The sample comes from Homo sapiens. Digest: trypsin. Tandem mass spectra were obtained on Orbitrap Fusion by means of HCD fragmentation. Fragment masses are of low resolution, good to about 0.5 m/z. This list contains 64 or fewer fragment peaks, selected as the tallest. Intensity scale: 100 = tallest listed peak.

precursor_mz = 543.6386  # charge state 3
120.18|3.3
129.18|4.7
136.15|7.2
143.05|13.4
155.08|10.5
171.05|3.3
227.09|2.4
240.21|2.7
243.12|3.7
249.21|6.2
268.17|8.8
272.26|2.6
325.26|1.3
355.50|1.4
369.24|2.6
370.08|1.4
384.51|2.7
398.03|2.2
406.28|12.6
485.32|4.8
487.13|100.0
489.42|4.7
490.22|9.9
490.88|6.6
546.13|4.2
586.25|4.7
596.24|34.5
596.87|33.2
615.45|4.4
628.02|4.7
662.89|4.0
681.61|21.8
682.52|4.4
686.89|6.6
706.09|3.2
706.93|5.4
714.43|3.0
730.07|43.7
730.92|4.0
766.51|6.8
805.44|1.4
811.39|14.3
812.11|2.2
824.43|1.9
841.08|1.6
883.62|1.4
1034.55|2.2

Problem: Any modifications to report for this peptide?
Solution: No, none to report.

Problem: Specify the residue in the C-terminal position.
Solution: Arginine (R)

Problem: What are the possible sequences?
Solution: GIPGLPDGRFHLPPR [99%]

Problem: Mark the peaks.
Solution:
y13^3+	487.13
y13^2+	730.07
y10^2+	596.24
y12^2+	681.61
a2	143.05
y8^2+	490.22
b3	268.17
y6	766.51
imm. F	120.18
b2	171.05
a3	240.21
y2	272.26
y3	369.24
b4	325.26

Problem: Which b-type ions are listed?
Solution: b2, b3 and b4.

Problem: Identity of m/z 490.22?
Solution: The m/z 490.22 peak is y8^2+, meaning the last 8 residues (GRFHLPPR), charge 2+.

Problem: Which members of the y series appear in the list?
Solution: y2, y3, y6, y8, y10, y12 and y13.